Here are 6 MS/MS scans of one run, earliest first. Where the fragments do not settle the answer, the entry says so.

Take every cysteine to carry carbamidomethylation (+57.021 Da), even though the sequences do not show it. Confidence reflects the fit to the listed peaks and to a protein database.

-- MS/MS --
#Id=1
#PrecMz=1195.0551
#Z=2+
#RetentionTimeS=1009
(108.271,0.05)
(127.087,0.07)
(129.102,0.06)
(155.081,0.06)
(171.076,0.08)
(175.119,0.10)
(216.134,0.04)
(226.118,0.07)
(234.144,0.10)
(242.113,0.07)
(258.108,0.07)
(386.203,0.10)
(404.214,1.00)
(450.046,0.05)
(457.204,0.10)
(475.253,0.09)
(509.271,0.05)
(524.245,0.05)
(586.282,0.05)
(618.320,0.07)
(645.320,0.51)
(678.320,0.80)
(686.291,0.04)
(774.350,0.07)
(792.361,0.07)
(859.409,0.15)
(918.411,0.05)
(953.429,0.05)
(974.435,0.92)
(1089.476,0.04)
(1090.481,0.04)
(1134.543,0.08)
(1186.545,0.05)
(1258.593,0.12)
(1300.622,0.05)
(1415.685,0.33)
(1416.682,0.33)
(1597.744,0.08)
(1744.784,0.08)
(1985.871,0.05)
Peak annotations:
ion	m/z
y2	234.144
y4	404.214
y5	475.253
y7	645.320
y8	774.350
y10	918.411
y12	1089.476
y17	1597.744
b2	155.081
b3	242.113
b6	524.245
b8	678.320
b10	792.361
b15	1300.622
b20	1744.784
b23	1985.871
y1-H2O	129.102
y2-H2O	216.134
y4-H2O	386.203
a2	127.087
precursor-NH3++	1186.545
int GP(ox)	171.076
int PQ	226.118
int P(ox)GS	258.108
int P(ox)P(ox)GPK	509.271
y12 iso1	1090.481
Possible peptides:
  GPSGPQGPGGP(ox)P(ox)GPKGNSGEP(ox)GAP(ox)GSK (0.20)
  GPSGPQGPGGPP(ox)GP(ox)KGNSGEP(ox)GAP(ox)GSK (0.20)
The doubt is over which residue is modified.

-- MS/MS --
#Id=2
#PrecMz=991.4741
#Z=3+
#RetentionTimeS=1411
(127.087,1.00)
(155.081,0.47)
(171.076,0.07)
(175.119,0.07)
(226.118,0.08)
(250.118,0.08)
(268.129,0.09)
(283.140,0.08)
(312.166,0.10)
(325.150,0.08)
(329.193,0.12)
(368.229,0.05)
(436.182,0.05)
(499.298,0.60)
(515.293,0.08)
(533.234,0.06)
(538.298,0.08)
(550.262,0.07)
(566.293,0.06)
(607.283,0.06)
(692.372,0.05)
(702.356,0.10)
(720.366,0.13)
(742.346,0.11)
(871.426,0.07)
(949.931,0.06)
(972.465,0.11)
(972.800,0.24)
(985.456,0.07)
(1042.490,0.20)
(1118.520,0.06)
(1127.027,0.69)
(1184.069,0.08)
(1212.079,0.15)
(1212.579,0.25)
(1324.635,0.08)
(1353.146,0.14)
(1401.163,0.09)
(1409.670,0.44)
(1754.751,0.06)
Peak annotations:
ion	m/z
y1	175.119
y3	329.193
y5	499.298
y9	871.426
y11	1042.490
y15++	742.346
y20++	949.931
y24++	1127.027
y26++	1212.079
y28++	1324.635
y29++	1353.146
y30++	1409.670
y31+++	972.465
b2	155.081
b3	268.129
b4	325.150
b6	550.262
b7	607.283
b8	720.366
y3-NH3	312.166
y24-NH3++	1118.520
y30-NH3++	1401.163
b3-H2O	250.118
b6-NH3	533.234
b8-H2O	702.356
a2	127.087
a8	692.372
int P(ox)G	171.076
int PQ	226.118
int GPQ	283.140
int P(ox)GPQGL	566.293
y31+++ iso1	972.800
y26++ iso1	1212.579
Possible peptides:
  GPP(ox)GPQGLP(ox)GLAGTAGEP(ox)GRDGNP(ox)GSDGLPGR (0.40)

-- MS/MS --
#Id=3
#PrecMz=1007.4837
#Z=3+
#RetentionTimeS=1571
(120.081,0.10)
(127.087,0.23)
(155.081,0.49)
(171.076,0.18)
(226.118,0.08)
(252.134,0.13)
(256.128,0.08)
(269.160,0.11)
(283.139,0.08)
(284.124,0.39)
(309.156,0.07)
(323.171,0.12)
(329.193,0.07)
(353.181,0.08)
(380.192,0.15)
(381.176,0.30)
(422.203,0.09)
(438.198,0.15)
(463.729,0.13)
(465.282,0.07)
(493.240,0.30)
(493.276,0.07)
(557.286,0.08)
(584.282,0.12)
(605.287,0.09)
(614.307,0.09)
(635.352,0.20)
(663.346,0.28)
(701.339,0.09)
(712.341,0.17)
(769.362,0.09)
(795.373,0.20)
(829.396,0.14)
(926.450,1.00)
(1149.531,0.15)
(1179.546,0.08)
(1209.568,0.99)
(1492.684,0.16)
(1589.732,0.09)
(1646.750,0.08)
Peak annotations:
ion	m/z
y3	329.193
y5	557.286
y6	614.307
y7	701.339
y9	829.396
y10	926.450
y10++	463.729
y13	1209.568
y13++	605.287
y16	1492.684
y17	1589.732
y17++	795.373
y18	1646.750
y25++	1179.546
b8	663.346
b4-H2O	323.171
a8	635.352
int GP-CO	127.087
int GP	155.081
int P(ox)G	171.076
int PQ	226.118
int GPP	252.134
int GPQ	283.139
int PGE	284.124
int GPPG	309.156
int PGPQ	380.192
int PPGE	381.176
int P(ox)GPPG	422.203
int PGEPG	438.198
int P(ox)GPPGA	493.240
int PGPQGF	584.282
imm F	120.081
Possible peptides:
  GLP(ox)GPPGAPGPQGFQGPPGEPGEPGASGPMGPR (0.30)

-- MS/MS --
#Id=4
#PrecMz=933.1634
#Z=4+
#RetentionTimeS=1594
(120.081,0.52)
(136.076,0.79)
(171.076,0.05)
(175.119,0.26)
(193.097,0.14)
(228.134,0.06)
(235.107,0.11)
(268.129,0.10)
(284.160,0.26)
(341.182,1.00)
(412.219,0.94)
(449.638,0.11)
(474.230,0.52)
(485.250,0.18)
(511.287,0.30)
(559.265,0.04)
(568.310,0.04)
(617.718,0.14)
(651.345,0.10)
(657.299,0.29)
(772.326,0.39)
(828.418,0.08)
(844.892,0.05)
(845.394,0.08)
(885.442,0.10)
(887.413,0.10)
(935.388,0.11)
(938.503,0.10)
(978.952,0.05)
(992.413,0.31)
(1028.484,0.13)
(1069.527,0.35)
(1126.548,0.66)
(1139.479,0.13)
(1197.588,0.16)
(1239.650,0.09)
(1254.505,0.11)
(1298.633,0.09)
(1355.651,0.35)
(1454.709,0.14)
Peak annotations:
ion	m/z
y1	175.119
y3	485.250
y5	657.299
y6	772.326
y7	935.388
y8	992.413
y9	1139.479
y10	1254.505
b10	887.413
b19++	844.892
int GPP(ox)	268.129
int PGVS	341.182
imm F	120.081
imm Y	136.076
b19++ iso1	845.394
Possible peptides:
  GPQGHQGPAGPP(ox)GPP(ox)GP(ox)PGP(ox)PGVSGGGYDFGYDGDFYR (0.05)
  GPQGHQGPAGP(ox)P(ox)GPP(ox)GPPGP(ox)PGVSGGGYDFGYDGDFYR (0.05)
  GPQGHQGPAGP(ox)PGPP(ox)GPP(ox)GP(ox)PGVSGGGYDFGYDGDFYR (0.05)
  GPQGHQGPAGPPGPP(ox)GP(ox)P(ox)GP(ox)PGVSGGGYDFGYDGDFYR (0.05)
The doubt is over which residue is modified.

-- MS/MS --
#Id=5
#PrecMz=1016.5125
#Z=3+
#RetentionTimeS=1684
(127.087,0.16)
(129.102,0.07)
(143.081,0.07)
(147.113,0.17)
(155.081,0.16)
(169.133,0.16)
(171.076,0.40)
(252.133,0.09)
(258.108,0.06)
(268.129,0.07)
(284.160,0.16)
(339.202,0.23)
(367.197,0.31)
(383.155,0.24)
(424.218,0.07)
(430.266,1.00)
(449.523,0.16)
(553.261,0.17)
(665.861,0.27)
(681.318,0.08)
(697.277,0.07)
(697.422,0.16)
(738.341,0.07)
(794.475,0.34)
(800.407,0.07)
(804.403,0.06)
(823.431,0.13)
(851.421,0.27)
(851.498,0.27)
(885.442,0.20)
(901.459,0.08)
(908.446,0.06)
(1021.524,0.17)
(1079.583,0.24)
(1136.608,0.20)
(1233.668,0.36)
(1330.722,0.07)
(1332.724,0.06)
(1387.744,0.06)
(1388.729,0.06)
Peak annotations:
ion	m/z
y1	147.113
y4	430.266
y7	697.422
y8	794.475
y9	851.498
y11	1079.583
y12	1136.608
y13	1233.668
y14	1330.722
y14++	665.861
y15	1387.744
y17++	800.407
y19++	885.442
b3	284.160
b9	851.421
b10	908.446
b11	1021.524
y1-H2O	129.102
a9	823.431
int GP-CO	127.087
int P(ox)G-CO	143.081
int GP	155.081
int P(ox)G	171.076
int GPP	252.133
int EQ	258.108
int P(ox)GP	268.129
int P(ox)GPV	367.197
int P(ox)GPD	383.155
int P(ox)GPVG	424.218
int P(ox)GPVGE	553.261
Possible peptides:
  GIP(ox)GPVGEQGLP(ox)GSP(ox)GPDGPPGPMGPPGLP(ox)GLK (0.65)

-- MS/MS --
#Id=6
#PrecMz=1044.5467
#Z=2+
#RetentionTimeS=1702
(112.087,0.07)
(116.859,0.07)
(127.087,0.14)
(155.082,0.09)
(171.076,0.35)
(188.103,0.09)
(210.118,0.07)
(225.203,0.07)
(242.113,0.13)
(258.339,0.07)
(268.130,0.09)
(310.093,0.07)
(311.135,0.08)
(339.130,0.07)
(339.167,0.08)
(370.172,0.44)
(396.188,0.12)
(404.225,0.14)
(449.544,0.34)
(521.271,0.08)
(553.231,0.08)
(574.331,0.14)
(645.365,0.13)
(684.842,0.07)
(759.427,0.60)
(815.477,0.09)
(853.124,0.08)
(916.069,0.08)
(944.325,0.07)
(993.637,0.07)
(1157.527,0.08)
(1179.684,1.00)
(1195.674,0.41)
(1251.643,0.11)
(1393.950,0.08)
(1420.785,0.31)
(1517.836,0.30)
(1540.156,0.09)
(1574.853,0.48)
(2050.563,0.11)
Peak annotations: no ion series assigned
Possible peptides: no peptide assigned

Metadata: Source organism: Homo sapiens. Explants labelled with 13C6-lysine 18-24 h; cryo-milled tissue optionally chondroitinase ABC treated, sequential GnHCl then RapiGest extraction, FASP tryptic digestion; label-free LC-MS/MS on Q Exactive. Protein cleavage by trypsin. Acquisition instrument: Q Exactive.